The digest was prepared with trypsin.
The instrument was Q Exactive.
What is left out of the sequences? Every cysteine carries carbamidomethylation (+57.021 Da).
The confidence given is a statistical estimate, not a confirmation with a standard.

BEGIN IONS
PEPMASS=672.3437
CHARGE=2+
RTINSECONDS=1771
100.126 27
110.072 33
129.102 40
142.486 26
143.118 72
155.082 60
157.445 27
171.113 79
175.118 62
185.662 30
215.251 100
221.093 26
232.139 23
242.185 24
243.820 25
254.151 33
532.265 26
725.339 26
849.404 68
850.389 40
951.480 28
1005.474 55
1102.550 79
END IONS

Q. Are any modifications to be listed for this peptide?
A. None.

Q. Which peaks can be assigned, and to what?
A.
175.12,y1
532.27,y4
849.40,y7
1005.47,y9
1102.55,y10
171.11,b2
143.12,a2
155.08,int PG
254.15,int PGV

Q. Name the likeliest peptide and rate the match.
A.
#1 AVAPGVTTDELDR - 99%

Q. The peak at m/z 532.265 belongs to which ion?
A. Peak at m/z 532.265, assigned y4: the last 4 residues (ELDR), charge 1+.

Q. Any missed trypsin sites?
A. No, none.

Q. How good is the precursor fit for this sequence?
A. A theoretical m/z of 672.3437 puts the error at 0.0 ppm.

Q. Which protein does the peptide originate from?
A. Methionine aminopeptidase 2 (map, P9WK19), residues 67 to 79.